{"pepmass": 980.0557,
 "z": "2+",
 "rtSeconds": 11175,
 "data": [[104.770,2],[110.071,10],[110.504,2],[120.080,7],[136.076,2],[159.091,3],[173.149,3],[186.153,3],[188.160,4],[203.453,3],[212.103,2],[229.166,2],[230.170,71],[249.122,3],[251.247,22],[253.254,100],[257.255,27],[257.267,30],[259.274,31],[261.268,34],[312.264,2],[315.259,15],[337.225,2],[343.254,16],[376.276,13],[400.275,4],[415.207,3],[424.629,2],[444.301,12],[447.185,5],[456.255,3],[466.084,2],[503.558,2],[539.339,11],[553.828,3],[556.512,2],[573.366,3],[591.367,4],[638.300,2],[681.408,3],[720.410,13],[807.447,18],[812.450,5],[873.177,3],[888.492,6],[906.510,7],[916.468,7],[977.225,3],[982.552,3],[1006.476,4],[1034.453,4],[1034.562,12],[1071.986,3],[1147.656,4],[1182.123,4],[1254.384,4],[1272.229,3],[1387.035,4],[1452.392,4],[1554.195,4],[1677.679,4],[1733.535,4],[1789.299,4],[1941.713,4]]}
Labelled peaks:
- y1, 376.276
- y2, 539.339
- y4, 681.408
- y5, 812.450
- y7, 982.552
- b1, 343.254
- b2, 444.301
- b3, 591.367
- b4, 720.410
- b5, 807.447
- b6, 906.510
- b8, 1034.562
- b9, 1147.656
- b3-H2O, 573.366
- b6-H2O, 888.492
- a1, 315.259
- immonium F, 120.080
- immonium Y, 136.076
- tag ion, 230.170
Match: (tmt)-ITFESVAGIMAAYK(tmt)
Confidence in the match: 99%
Other contenders: none close
PTMs: a TMT 6/10/11-plex tag on the N-terminus and a TMT 6/10/11-plex tag on K14
Formula: C85[13C]8H149N17[15N]2O24S
Calculated monoisotopic mass: 1958.0953 Da
Intensity explained: 37%
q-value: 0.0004
Order not fixed by the main ion series: none

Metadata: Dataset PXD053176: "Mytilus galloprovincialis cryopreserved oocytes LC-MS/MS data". Organism: Mytilus galloprovincialis. Experimental condition: material: oocytes; multiplexed conditions: seawater control, DMSO 1.5 M, ethylene glycol 1.5 M, each cryoprotectant with flash freezing or monitored slow freezing; fraction: 8. Proteins were cut into peptides with trypsin. Recorded on LTQ Orbitrap Elite.